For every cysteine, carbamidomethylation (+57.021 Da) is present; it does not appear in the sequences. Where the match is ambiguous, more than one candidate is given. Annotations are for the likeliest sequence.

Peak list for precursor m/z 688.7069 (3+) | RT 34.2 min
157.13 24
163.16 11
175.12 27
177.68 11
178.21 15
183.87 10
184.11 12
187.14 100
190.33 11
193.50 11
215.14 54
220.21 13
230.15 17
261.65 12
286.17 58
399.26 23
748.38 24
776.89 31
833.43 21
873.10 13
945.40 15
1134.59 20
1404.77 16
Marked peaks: 748.38 -> y12++ | 776.89 -> y13++ | 833.43 -> y14++ | 215.14 -> b2+ | 286.17 -> b3+ | 399.26 -> b4+ | 1134.59 -> y9-CH4SO+ | 187.14 -> a2+ | 230.15 -> internal-TK
Call: TLAIIGPSLYHVM(ox)FETKK
Confidence in the match: fairly high, 90%
Elemental formula: C96H154N22O26S
Monoisotopic mass: 2063.1125 Da
Error: -6.6 ppm
Explained intensity: 63%
Protein: Iron-containing alcohol dehydrogenase (Fjoh_0760, A5FLW9)
Observed mass: 2063.099 Da

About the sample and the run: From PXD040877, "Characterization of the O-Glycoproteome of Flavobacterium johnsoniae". The sample material stems from Flavobacterium johnsoniae UW101. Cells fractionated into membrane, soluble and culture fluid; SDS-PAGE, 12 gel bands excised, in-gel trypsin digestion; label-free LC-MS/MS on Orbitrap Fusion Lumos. Sample conditions: strain: UW101; material: soluble fraction; extract: SDS-PAGE gel bands, trypsin digest. The proteins underwent trypsin digestion. Acquisition instrument: Orbitrap Fusion Lumos.